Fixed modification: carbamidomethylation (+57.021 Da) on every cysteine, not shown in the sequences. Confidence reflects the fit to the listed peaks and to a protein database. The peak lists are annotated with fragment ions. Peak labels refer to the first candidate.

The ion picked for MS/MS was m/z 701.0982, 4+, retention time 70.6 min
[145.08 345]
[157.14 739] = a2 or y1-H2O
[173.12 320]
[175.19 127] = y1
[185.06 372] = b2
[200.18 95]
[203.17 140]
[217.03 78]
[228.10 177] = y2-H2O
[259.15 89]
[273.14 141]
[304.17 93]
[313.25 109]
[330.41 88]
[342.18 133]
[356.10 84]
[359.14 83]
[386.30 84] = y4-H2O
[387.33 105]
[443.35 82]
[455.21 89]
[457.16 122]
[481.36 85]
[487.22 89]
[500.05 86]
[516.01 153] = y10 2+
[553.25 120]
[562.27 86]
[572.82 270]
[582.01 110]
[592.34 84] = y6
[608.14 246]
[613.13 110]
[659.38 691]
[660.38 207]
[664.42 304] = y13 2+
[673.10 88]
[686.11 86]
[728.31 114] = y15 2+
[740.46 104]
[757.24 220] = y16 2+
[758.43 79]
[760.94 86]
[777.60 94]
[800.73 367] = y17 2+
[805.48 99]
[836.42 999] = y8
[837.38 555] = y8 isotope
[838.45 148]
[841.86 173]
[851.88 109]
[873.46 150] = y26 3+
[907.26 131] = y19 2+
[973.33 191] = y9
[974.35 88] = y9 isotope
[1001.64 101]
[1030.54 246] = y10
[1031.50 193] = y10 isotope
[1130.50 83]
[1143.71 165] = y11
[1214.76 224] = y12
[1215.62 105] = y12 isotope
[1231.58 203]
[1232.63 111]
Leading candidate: ALGM[+15.9949]DEDKLNVSGGAIALGHPFGMTGAR, probability 99%
Modified residues: oxidation on M4 | Molecular formula: C119H193N35O39S2 | Theoretical neutral mass: 2800.3636 Da | Bonds covered: 13 of 27 | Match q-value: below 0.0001 | Protein match: Beta-ketoadipyl CoA thiolase (MSMEG_5273, A0R2Y1) | Protein positions: 341-368 | Precursor neutral mass: 2800.364 Da | Order not fixed by the main ion series: A1-L2, G3-L9, N10-V11, G14-A15, P21-F22, G23-A27

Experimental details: The sample under study is from Mycolicibacterium smegmatis. The sample: material: whole cells; medium: Middlebrook 7H9; time: mid-exponential phase (OD600 0.8); genotype: wild type. Enzyme: trypsin. Spectra from Orbitrap Fusion. MS2 resolution: low (0.5 m/z tolerance).